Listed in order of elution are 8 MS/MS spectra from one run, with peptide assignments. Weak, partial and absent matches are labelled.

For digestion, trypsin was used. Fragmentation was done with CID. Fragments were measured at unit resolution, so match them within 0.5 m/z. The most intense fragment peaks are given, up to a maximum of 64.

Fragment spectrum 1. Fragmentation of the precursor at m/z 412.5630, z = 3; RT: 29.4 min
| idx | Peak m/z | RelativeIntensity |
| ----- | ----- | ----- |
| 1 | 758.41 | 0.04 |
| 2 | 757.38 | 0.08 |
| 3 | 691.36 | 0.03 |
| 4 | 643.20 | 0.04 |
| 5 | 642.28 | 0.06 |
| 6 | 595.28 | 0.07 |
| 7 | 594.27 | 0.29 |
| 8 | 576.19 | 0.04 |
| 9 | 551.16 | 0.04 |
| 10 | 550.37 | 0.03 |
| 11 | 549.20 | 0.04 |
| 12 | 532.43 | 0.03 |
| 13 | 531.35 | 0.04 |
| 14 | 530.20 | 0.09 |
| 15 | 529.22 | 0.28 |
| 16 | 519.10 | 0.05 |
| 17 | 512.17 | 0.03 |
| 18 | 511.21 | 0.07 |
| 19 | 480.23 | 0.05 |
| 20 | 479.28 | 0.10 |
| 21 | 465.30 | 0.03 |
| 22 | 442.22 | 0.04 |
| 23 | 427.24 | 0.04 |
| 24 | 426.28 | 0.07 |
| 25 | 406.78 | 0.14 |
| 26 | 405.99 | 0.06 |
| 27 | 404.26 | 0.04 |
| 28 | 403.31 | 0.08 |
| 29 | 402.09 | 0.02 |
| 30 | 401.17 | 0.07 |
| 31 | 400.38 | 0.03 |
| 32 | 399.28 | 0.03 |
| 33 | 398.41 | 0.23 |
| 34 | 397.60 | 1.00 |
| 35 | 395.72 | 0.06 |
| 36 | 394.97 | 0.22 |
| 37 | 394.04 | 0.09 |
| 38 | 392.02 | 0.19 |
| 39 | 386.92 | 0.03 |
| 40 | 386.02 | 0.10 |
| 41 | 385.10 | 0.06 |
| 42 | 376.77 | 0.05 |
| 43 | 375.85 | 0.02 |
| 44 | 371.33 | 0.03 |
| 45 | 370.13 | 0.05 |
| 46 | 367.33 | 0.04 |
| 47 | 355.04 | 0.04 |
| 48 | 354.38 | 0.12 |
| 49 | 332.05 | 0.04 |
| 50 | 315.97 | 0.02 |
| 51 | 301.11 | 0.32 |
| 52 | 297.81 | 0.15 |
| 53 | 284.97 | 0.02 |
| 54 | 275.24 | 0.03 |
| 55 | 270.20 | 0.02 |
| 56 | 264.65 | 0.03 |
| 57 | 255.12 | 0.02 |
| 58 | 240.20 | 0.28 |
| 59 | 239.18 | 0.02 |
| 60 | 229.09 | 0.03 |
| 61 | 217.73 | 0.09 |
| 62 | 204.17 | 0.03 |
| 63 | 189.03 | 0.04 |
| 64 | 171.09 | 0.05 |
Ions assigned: y3^2 240.20 | b2 270.20 | y4^2 297.81 | y5^2 354.38 | b3 385.10 | y6^2 397.60 | precursor-H2O^3 406.78 | y7^2 426.28 | b4 442.22 | y3 479.28 | b5 529.22 | b5 13C 530.20 | y4 594.27 | y4 13C 595.28 | b6 642.28 | b7 757.38 | b7 13C 758.41
Shortlist: {"RIDGSLDFK[+57.0215]K": 0.55, "RIDGSLDFKK[+57.0215]": 0.15}
These differ only in where the modification sits.
Neutral mass: 1234.667 Da

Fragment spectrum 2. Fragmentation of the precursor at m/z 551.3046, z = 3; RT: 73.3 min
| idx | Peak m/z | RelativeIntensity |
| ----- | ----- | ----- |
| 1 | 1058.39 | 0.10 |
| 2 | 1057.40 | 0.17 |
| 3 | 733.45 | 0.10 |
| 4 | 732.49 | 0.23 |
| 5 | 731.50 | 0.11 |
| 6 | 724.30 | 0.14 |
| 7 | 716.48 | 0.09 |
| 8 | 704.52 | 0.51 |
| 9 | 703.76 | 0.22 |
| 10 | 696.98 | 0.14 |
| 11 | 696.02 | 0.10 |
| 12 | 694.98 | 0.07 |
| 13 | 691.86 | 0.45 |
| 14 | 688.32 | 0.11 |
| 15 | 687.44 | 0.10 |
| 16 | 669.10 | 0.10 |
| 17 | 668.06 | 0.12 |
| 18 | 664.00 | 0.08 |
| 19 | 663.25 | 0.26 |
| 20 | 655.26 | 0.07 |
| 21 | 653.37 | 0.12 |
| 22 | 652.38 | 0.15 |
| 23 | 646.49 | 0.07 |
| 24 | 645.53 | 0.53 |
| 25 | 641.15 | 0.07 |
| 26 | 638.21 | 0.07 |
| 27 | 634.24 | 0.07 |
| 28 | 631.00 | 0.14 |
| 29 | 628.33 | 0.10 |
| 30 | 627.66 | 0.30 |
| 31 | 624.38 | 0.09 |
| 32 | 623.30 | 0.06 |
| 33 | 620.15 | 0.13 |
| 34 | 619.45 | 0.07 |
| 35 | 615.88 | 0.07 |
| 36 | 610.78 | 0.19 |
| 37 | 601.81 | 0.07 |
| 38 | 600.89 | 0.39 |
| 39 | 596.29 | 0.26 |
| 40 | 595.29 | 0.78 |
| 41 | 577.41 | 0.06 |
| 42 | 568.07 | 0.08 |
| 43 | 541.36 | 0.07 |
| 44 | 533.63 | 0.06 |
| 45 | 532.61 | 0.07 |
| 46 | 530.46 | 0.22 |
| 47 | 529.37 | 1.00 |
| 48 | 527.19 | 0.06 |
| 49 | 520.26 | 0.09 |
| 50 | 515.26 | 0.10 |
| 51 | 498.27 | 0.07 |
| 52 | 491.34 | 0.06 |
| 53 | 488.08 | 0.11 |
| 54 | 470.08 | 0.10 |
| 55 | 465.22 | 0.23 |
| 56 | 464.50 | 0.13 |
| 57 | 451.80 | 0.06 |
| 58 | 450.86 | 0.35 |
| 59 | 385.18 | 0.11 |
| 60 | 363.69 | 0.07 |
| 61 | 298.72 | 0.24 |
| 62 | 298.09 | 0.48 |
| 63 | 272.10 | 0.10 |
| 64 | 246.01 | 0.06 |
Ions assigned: y2 272.10 | y5^2 298.09 | y3 385.18 | b8^2 or y11^3 465.22 | y8^2 470.08 | y4 498.27 | b5 520.26 | b9^2 529.37 | y5 595.29 | y5 13C 596.29 | y10^2 623.30 | b11^2 634.24 | y11^2 696.98 | y6 724.30 | y12^2 732.49 | b9 1057.40 | b9 13C 1058.39
Shortlist: {"GMAFLH[+57.0215]TLEPLIPR": 0.50, "[+57.0215]-GMAFLHTLEPLIPR": 0.15}
These differ only in where the modification sits.
Neutral mass: 1650.892 Da

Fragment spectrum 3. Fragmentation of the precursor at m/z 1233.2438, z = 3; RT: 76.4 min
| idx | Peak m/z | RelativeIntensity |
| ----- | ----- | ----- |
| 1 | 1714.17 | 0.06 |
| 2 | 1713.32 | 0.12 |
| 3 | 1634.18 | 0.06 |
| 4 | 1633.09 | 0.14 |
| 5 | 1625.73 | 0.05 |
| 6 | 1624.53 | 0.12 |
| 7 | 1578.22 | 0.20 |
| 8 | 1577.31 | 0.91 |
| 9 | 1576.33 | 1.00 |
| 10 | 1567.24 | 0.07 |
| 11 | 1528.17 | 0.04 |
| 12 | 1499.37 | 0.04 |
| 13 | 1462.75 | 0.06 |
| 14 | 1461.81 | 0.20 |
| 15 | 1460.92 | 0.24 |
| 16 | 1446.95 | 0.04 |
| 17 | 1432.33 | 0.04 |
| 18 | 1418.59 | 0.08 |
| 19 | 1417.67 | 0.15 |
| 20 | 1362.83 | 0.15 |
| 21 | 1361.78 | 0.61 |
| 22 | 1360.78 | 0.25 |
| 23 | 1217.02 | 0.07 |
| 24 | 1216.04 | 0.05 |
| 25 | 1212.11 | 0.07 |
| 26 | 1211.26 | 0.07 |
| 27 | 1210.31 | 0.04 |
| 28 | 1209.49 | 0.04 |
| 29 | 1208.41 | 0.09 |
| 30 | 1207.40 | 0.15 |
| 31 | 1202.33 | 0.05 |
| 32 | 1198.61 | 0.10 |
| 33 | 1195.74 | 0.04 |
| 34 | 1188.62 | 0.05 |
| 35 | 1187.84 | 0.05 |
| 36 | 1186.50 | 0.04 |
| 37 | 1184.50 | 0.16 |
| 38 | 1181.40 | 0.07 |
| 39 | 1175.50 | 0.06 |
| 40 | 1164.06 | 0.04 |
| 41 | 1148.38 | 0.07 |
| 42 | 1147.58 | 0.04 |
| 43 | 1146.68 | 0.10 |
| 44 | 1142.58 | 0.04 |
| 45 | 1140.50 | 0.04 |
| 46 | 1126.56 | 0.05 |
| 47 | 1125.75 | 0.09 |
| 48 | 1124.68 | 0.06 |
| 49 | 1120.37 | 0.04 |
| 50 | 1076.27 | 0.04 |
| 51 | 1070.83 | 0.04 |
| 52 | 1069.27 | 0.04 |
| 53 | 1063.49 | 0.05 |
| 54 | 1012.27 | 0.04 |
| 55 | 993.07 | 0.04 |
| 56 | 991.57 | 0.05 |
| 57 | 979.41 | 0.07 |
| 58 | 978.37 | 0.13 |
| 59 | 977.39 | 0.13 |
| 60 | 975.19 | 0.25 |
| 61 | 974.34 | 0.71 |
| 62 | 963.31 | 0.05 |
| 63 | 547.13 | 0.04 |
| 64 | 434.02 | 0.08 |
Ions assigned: b3 434.02 | b4 547.13 | b8 977.39 | b18^2 1069.27 | b19^2 1125.75 | b30^3 1146.68 | y10 1175.50 | b31^3 1184.50 | y25^2 1417.67 | b25^2 1432.33 | y26^2 1499.37 | y28-H2O^2 1567.24 | y28^2 1576.33 | y29^2 1633.09
Shortlist: {"C[+57.0215]LC[+57.0215]LPGYIPSDKPNYC[+57.0215]TPLN[+0.9840]SALNLDKESDLE": 0.30, "C[+57.0215]LC[+57.0215]LPGYIPSDKPNYC[+57.0215]TPLNSALN[+0.9840]LDKESDLE": 0.30, "C[+57.0215]LC[+57.0215]LPGYIPSDKPN[+0.9840]YC[+57.0215]TPLNSALNLDKESDLE": 0.20}
These differ only in where the modification sits.
Neutral mass: 3696.710 Da

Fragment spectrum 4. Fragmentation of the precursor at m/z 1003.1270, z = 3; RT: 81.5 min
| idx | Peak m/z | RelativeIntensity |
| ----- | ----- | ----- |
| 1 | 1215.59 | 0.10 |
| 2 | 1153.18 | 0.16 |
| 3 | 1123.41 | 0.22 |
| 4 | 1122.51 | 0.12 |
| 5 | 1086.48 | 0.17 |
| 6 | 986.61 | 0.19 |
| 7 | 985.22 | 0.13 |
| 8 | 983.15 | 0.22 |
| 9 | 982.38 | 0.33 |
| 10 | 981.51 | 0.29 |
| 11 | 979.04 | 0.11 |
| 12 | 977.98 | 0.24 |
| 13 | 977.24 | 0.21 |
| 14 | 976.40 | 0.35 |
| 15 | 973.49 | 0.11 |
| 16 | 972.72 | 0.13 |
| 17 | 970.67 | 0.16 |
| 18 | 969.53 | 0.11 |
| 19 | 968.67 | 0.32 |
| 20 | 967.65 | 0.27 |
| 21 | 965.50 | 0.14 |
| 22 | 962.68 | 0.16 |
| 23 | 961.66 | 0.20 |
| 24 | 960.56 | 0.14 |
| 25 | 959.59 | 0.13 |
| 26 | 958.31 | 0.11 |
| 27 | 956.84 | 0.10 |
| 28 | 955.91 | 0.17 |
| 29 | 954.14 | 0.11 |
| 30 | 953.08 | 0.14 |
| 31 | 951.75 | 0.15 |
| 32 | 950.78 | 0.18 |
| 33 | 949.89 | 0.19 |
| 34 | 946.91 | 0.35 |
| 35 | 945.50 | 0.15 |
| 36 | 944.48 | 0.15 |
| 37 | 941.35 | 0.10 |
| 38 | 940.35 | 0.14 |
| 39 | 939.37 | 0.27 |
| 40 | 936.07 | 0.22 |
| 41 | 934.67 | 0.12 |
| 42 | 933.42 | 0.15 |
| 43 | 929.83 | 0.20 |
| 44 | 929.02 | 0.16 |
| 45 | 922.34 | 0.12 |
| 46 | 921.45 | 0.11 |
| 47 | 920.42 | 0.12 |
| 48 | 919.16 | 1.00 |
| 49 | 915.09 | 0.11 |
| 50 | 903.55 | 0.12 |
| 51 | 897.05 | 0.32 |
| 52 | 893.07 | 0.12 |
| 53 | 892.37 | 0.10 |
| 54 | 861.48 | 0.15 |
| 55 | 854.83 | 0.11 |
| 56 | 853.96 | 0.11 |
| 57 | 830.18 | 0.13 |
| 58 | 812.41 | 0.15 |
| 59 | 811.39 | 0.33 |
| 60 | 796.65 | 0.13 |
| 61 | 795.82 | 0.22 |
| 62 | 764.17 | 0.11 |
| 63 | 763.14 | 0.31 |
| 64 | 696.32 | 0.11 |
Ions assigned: b6 763.14 | b6 13C 764.17 | y7 811.39 | y7 13C 812.41 | b15^2 861.48 | b16^2 897.05 | y8 939.37 | y8 13C 940.35 | y9 1086.48 | y10 or y22^2 1215.59
Shortlist: {"[+57.0215]-C[+57.0215]C[+57.0215]AEANPPAC[+57.0215]YGTVLAEFQPLVEEPK": 0.35}
Neutral mass: 3006.359 Da

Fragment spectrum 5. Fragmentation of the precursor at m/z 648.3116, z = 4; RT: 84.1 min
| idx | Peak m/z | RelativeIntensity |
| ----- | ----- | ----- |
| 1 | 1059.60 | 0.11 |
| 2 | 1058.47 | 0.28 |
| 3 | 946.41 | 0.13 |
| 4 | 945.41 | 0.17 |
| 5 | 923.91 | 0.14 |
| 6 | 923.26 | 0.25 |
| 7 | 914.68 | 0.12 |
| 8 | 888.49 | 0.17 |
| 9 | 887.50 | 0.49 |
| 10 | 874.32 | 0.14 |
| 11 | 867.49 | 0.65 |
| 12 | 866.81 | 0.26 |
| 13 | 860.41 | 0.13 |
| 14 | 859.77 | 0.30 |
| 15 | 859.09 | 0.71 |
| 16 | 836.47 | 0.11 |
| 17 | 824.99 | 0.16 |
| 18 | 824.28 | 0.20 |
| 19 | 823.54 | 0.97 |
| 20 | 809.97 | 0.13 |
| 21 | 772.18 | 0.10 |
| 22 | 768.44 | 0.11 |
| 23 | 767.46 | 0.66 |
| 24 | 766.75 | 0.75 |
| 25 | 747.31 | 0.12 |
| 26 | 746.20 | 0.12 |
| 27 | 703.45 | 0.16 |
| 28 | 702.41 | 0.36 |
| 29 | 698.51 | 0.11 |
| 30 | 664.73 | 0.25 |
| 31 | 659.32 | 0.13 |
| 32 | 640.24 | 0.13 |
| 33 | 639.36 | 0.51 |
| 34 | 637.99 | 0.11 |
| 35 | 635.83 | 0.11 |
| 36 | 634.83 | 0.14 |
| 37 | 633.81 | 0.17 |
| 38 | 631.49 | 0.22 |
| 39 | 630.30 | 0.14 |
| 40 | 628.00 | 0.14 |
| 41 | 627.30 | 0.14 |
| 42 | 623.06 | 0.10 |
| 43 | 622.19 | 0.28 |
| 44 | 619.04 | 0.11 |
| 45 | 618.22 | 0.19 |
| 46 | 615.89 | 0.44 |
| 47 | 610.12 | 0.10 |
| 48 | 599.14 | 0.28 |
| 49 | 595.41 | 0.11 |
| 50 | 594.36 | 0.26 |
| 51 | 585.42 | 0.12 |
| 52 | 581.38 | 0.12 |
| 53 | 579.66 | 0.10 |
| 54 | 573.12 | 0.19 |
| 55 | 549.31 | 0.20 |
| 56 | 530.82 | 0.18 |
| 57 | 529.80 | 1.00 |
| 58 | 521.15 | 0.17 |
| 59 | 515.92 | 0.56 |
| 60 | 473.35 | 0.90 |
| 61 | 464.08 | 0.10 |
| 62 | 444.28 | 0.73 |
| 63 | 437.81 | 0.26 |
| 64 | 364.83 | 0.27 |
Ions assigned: b7^2 437.81 | b8^2 473.35 | b9^2 529.80 | b10^2 594.36 | b5 599.14 | y16^3 615.89 | y12^2 702.41 | b6 746.20 | y13^2 766.75 | y14^2 823.54 | y7-H2O 836.47 | y15^2 859.09 | b7 874.32 | y16^2 923.26 | b8 945.41 | b8 13C 946.41 | b9 1058.47 | b9 13C 1059.60
Shortlist: {"REDPTFQALEDFGTELIDSGH[+57.0215]R": 0.20, "REDPTFQALED[+57.0215]FGTELIDSGHR": 0.10, "REDPTFQALEDFGTELID[+57.0215]SGHR": 0.10}
These differ only in where the modification sits.
Neutral mass: 2589.217 Da

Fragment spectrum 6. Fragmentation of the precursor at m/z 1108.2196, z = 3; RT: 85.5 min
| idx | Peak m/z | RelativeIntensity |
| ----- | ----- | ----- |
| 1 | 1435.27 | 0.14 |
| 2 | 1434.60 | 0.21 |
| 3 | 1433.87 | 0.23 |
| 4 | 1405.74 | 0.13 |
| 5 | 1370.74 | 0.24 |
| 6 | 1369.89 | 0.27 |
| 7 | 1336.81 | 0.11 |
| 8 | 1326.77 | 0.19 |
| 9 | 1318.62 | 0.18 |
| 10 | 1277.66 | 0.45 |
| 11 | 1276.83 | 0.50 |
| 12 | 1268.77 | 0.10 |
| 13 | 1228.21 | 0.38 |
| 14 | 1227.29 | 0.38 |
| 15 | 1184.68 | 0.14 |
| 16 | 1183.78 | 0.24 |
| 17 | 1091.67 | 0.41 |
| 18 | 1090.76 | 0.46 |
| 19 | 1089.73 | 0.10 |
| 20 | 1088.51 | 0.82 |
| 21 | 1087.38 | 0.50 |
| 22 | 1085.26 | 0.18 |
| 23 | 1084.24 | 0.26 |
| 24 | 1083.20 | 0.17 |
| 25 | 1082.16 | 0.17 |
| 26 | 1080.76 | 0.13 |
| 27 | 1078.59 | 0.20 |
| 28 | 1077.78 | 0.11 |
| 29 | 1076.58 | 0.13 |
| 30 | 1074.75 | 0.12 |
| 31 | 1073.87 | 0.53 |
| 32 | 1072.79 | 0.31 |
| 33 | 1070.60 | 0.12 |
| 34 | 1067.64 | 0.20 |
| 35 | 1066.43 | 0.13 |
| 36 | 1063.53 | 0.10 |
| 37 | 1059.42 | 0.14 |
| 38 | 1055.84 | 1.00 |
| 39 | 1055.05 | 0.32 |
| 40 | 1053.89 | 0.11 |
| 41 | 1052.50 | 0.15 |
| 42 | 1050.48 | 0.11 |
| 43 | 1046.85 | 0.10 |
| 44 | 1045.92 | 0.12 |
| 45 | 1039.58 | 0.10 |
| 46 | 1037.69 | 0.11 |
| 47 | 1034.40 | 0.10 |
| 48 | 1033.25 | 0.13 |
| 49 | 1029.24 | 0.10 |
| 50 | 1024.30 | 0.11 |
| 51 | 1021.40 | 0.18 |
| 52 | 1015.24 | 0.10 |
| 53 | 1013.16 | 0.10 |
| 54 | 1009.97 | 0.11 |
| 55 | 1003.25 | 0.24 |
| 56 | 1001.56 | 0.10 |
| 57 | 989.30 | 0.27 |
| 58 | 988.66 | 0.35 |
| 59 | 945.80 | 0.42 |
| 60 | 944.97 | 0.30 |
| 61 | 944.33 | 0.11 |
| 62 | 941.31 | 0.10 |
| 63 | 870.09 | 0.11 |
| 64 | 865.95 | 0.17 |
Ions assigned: y17^2 1033.25 | y28^3 1055.84 | y18^2 1090.76 | y19^2 1183.78 | y20^2 1227.29 | y21^2 1276.83 | y10 1336.81 | y23^2 1369.89 | y25^2 1433.87
Shortlist: {"TGQGLGASVVSWN[+0.9840]DVIVAC[+57.0215]APWQHWNVLEK": 0.40, "TGQGLGASVVSWNDVIVAC[+57.0215]APWQHWN[+0.9840]VLEK": 0.10}
These differ only in where the modification sits.
Neutral mass: 3321.637 Da

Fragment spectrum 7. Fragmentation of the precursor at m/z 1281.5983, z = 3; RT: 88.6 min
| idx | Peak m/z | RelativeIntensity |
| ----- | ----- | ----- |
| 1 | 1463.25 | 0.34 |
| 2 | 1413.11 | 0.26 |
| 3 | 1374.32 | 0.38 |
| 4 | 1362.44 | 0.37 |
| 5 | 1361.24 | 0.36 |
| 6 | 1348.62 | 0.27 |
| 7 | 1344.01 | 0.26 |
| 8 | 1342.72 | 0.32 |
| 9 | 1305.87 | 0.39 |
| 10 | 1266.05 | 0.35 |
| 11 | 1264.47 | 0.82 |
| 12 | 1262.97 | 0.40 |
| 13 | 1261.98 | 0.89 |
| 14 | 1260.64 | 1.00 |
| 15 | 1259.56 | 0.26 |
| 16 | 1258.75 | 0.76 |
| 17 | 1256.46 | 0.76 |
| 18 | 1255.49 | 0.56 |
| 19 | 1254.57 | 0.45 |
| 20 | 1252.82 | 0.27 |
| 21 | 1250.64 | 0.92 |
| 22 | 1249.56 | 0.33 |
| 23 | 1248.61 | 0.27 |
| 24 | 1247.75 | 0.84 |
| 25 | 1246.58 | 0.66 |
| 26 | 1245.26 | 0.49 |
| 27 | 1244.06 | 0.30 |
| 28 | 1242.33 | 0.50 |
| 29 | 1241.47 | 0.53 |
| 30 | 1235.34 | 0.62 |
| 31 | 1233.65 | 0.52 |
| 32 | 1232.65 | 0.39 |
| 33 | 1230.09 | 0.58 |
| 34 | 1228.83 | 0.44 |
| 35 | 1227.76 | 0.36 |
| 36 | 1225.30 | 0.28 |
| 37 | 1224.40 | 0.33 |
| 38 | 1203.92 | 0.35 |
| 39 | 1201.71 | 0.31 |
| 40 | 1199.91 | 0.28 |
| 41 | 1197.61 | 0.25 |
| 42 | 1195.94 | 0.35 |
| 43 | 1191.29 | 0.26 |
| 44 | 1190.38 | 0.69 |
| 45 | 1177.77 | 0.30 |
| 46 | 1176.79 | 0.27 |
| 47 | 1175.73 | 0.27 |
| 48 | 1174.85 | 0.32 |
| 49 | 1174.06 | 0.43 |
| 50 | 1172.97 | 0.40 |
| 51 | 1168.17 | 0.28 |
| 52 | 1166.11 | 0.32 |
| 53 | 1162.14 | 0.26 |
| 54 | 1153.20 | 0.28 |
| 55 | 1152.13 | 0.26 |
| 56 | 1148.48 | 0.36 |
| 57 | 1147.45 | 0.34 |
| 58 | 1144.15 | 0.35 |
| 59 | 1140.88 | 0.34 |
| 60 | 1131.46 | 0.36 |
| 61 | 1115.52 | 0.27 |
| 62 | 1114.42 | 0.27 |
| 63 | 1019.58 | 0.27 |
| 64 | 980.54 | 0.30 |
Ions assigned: y9 1019.58 | b9-NH3 1114.42 | b9 1131.46 | y10 1148.48 | b10 1260.64 | b23^2 1413.11
Shortlist: {"FTYSEKYPDETPLYEIFSQENLEDN[+0.9840]DVSDILK": 0.20, "FTYSEKYPDETPLYEIFSQEN[+0.9840]LEDNDVSDILK": 0.15, "FTYSEKYPDETPLYEIFSQ[+0.9840]ENLEDNDVSDILK": 0.10}
These differ only in where the modification sits.
Neutral mass: 3841.773 Da

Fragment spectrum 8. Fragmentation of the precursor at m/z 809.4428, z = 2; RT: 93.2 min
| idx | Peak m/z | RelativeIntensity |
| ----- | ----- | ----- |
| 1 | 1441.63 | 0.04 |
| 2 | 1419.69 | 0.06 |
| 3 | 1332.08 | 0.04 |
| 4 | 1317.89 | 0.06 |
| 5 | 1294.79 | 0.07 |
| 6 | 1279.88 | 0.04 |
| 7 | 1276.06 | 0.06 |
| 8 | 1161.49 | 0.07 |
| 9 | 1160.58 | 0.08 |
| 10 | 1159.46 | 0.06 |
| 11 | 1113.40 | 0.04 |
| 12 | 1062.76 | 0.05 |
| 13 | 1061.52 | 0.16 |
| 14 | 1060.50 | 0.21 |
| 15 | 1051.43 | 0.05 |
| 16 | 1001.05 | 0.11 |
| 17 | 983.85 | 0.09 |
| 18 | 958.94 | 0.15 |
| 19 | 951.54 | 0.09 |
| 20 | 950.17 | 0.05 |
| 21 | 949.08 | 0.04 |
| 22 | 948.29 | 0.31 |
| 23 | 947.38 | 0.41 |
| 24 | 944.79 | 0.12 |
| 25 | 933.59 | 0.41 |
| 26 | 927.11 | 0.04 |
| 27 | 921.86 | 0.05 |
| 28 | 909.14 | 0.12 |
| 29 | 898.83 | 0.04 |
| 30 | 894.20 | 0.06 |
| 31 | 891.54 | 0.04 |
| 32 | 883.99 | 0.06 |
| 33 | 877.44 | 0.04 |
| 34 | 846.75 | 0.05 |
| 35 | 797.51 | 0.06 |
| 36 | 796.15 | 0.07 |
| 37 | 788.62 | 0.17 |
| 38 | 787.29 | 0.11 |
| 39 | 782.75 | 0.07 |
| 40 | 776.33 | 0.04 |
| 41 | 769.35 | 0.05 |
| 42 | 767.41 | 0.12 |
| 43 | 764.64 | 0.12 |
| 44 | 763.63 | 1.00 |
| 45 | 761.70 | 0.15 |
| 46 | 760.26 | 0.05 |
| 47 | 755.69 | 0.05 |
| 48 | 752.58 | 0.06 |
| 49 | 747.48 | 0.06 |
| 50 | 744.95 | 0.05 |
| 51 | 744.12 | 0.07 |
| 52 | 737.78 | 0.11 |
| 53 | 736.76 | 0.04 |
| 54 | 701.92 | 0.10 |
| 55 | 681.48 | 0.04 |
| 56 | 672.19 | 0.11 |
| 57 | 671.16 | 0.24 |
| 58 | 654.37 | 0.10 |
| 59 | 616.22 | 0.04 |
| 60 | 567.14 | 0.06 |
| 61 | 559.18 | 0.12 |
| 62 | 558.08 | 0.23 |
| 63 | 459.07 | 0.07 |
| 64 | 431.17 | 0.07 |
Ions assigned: a4 431.17 | b4 459.07 | b5 558.08 | y4 567.14 | b6 671.16 | b6 13C 672.19 | y12^2 701.92 | y13^2 737.78 | y8 947.38 | y8 13C 948.29 | b10 1051.43 | y9 1060.50 | y9 13C 1061.52 | y10 1159.46
Shortlist: {"[+57.0215]-SAGWVIPIGLLFC[+57.0215]K": 0.40}
Neutral mass: 1616.871 Da